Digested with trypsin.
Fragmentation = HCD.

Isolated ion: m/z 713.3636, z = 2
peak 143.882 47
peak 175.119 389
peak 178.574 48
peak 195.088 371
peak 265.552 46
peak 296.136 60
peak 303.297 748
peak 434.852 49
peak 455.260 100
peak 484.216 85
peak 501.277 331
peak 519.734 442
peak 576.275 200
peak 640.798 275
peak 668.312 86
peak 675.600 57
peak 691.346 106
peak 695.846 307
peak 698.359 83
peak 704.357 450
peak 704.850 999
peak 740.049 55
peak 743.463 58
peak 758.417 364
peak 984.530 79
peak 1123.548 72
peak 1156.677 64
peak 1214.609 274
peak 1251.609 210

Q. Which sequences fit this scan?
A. GHTESRPSSLAQR
Probability: 0.99

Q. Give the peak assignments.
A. [(175.119, "y1"), (195.088, "b2"), (296.136, "b3"), (501.277, "y9++"), (668.312, "b6"), (704.357, "precursor-H2O++"), (704.850, "precursor-NH3++"), (758.417, "y7"), (984.530, "y9-NH3"), (1123.548, "b11"), (1214.609, "y11-NH3"), (1251.609, "b12")]

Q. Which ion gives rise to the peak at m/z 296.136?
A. The annotation at m/z 296.136 is b3, which stands for the first 3 residues (GHT), charge 1+.